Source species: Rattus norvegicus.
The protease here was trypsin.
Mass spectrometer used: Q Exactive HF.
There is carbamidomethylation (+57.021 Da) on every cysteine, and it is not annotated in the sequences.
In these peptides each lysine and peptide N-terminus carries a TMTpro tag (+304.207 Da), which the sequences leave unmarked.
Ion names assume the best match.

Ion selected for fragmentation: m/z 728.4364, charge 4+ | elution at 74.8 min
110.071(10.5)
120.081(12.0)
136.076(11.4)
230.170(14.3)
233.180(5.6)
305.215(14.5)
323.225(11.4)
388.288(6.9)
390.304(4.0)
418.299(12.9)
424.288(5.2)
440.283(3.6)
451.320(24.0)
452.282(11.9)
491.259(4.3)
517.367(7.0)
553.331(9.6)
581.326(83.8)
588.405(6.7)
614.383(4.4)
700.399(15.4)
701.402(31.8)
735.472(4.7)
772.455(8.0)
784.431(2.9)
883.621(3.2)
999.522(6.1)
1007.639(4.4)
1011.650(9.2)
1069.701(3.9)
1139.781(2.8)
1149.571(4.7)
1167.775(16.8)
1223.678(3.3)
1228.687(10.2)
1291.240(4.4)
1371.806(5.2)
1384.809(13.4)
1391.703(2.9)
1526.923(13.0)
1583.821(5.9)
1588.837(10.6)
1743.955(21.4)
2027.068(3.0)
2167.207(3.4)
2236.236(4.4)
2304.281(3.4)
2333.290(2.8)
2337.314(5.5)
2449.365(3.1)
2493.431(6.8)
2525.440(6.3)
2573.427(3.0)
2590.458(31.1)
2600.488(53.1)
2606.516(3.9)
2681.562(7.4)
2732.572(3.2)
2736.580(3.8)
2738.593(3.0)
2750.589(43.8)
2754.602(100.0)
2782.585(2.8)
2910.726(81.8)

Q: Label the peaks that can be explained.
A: 451.320 -> y1, 883.621 -> y2, 1069.701 -> y3, 1384.809 -> y6, 1743.955 -> y9, 2493.431 -> y13, 418.299 -> b1, 517.367 -> b2, 588.405 -> b3, 735.472 -> b4, 1167.775 -> b5, 1526.923 -> b8, 390.304 -> a1, 1139.781 -> a5, 2910.726 -> prec, 120.081 -> imm. F, 305.215 -> cleaved tag

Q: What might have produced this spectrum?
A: IVAFKPFDGEEWKK, 99%

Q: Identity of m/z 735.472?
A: m/z 735.472 is due to b4, that is, the first 4 residues (IVAF), charge 1+.